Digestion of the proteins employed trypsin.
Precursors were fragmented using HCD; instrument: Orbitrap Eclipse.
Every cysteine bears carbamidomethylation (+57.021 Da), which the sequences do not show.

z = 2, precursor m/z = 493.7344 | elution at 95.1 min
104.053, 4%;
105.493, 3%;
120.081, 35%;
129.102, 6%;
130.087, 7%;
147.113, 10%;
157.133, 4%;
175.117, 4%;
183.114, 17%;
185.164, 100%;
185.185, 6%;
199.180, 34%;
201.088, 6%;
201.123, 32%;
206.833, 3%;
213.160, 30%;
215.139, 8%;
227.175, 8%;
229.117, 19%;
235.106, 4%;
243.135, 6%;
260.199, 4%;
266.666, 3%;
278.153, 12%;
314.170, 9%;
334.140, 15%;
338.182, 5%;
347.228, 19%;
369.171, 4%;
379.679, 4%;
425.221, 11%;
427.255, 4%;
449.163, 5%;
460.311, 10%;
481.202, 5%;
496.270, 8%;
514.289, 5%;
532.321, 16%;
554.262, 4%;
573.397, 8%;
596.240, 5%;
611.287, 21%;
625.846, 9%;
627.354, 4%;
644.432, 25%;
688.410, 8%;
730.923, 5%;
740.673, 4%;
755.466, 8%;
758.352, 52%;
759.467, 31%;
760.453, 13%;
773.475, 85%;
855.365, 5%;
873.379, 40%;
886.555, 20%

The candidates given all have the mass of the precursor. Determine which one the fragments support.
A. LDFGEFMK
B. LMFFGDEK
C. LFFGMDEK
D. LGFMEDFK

LDFGEFMK, choice A. Matches among the b and y ions: 9 for A, 2 for B, 2 for C and 2 for D.

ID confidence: almost certain, 99%
Labelled peaks:
758.35 y6
873.38 y7
120.08 imm(F)
201.12 a2
611.29 y5
229.12 b2
334.14 FGE internal
278.15 y2
425.22 y3
147.11 y1
130.09 y1-NH3
129.10 y1-H2O
855.37 y7-H2O
449.16 DFGE internal
104.05 imm(M)
554.26 y4
379.68 y6²⁺
Probably mixed in: VLEALLSLK, 2+, precursor 493.32. Ions: b2 213.16, y3 347.23, y4 460.31, y5 573.40, y6 644.43, y7 773.48, y8 886.56